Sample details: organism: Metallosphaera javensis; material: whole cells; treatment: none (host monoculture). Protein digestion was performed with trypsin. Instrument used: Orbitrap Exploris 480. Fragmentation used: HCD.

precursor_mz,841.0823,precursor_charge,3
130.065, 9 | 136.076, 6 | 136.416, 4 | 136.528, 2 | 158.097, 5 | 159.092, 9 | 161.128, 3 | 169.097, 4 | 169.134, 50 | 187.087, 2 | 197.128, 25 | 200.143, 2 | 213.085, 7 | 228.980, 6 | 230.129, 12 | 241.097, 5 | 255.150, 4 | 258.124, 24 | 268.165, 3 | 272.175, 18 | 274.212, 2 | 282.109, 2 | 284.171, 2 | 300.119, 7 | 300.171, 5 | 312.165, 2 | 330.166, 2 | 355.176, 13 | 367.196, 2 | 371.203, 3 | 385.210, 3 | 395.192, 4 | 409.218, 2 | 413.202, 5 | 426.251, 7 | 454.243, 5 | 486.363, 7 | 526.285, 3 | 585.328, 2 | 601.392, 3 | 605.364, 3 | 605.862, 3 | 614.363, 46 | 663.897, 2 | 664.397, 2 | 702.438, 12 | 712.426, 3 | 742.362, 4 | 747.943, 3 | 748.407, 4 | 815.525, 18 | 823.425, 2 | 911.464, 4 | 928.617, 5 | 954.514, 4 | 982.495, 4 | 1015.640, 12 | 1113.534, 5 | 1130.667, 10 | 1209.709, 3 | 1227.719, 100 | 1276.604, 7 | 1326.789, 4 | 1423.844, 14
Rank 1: WIIESLSDSTIYMAYYTLSHK
Reliability: 70%
Competing matches: WIIESLSDSTIYMAYYTISHK [20%]
Identified fragments under the best match:
130.065, 9 "unassigned" | 136.076, 6 "imm(Y)" | 136.416, 4 "unassigned" | 136.528, 2 "unassigned" | 158.097, 5 "unassigned" | 159.092, 9 "imm(W)" | 161.128, 3 "unassigned" | 169.097, 4 "unassigned" | 169.134, 50 "unassigned" | 187.087, 2 "unassigned" | 197.128, 25 "unassigned" | 200.143, 2 "unassigned" | 213.085, 7 "unassigned" | 228.980, 6 "unassigned" | 230.129, 12 "unassigned" | 241.097, 5 "unassigned" | 255.150, 4 "unassigned" | 258.124, 24 "unassigned" | 268.165, 3 "unassigned" | 272.175, 18 "a2" | 274.212, 2 "unassigned" | 282.109, 2 "unassigned" | 284.171, 2 "y2" | 300.119, 7 "unassigned" | 300.171, 5 "b2" | 312.165, 2 "unassigned" | 330.166, 2 "unassigned" | 355.176, 13 "unassigned" | 367.196, 2 "unassigned" | 371.203, 3 "y3" | 385.210, 3 "unassigned" | 395.192, 4 "unassigned" | 409.218, 2 "unassigned" | 413.202, 5 "unassigned" | 426.251, 7 "unassigned" | 454.243, 5 "unassigned" | 486.363, 7 "unassigned" | 526.285, 3 "unassigned" | 585.328, 2 "y5" | 601.392, 3 "unassigned" | 605.364, 3 "unassigned" | 605.862, 3 "unassigned" | 614.363, 46 "unassigned" | 663.897, 2 "unassigned" | 664.397, 2 "unassigned" | 702.438, 12 "unassigned" | 712.426, 3 "unassigned" | 742.362, 4 "unassigned" | 747.943, 3 "unassigned" | 748.407, 4 "y6" | 815.525, 18 "unassigned" | 823.425, 2 "unassigned" | 911.464, 4 "y7" | 928.617, 5 "unassigned" | 954.514, 4 "unassigned" | 982.495, 4 "y8" | 1015.640, 12 "unassigned" | 1113.534, 5 "y9" | 1130.667, 10 "unassigned" | 1209.709, 3 "unassigned" | 1227.719, 100 "unassigned" | 1276.604, 7 "y10" | 1326.789, 4 "unassigned" | 1423.844, 14 "unassigned"